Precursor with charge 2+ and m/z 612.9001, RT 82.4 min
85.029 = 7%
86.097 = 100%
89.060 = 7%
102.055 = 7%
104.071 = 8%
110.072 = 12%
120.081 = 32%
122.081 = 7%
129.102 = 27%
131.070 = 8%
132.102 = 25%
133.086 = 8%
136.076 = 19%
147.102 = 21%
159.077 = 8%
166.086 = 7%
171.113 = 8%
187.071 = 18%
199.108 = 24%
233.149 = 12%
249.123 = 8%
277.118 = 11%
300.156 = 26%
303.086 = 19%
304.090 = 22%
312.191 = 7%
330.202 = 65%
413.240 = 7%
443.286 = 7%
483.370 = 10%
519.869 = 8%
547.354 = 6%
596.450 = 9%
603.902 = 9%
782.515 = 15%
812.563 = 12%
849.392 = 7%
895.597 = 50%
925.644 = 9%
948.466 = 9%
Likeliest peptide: GEILKKIIPTL, confident, 99%
Modified residues: none
Molecular formula: C58H105N13O15
Precursor mass error: +0.3 ppm
Matched intensity: 61%
From protein: Heterogeneous nuclear ribonucleoprotein K (HNRNPK, P61978)
Residues: 98-108
Protein's organism: Homo sapiens
Order not fixed by the main ion series: G1-E2, K5-I7
Assigned peaks: Imm-L/I = 86.097, y3 = 330.202, b8 = 895.597, b3 = 300.156, y1 = 132.102, int PT = 199.108, b2 = 187.071, b7 = 782.515, y7 = 812.563, y2 = 233.149, y8 = 925.644, y9++ = 519.869, a2 = 159.077, int PT-CO = 171.113, b4 = 413.240, y3-H2O = 312.191, Imm-E = 102.055, y4 = 443.286, b10++ = 547.354

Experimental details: organism=Homo sapiens. Proteolytic digestion was not part of the sample preparation. The spectra come from Q Exactive, and fragmentation was by HCD.